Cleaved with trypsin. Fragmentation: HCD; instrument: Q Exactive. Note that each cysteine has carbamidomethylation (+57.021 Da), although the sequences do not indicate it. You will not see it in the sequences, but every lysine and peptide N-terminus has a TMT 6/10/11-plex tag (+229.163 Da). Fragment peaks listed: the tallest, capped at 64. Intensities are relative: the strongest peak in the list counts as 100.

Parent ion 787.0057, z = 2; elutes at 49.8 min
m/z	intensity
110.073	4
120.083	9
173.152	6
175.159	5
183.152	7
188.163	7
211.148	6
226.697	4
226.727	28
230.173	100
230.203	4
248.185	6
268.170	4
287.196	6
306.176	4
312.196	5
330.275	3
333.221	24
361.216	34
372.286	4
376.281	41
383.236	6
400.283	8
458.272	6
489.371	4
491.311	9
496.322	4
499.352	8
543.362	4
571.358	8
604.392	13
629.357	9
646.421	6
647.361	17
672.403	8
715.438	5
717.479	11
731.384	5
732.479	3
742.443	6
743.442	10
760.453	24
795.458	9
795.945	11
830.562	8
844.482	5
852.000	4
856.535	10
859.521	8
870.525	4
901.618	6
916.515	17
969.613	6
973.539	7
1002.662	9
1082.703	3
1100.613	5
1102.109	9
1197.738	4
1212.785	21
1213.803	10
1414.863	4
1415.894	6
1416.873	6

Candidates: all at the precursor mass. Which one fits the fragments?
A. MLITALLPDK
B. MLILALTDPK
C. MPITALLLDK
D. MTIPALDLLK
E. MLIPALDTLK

Answer: C (MPITALLLDK). b and y ions matched in the spectrum: 6 for A, 4 for B, 17 for C, 11 for D and 5 for E.

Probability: 99%
Peak assignments: 230.173: intact tag; 312.196: internal-PIT; 333.221: a1; 361.216: b1; 376.281: y1; 383.236: internal-PITA; 458.272: b2; 491.311: y2; 496.322: internal-PITAL; 543.362: a3; 571.358: b3; 604.392: y3; 672.403: b4; 715.438: a5; 717.479: y4; 743.442: b5; 830.562: y5; 856.535: b6; 901.618: y6; 969.613: b7; 1002.662: y7; 1082.703: b8; 1197.738: b9; 1212.785: y9; 1213.803: y9+i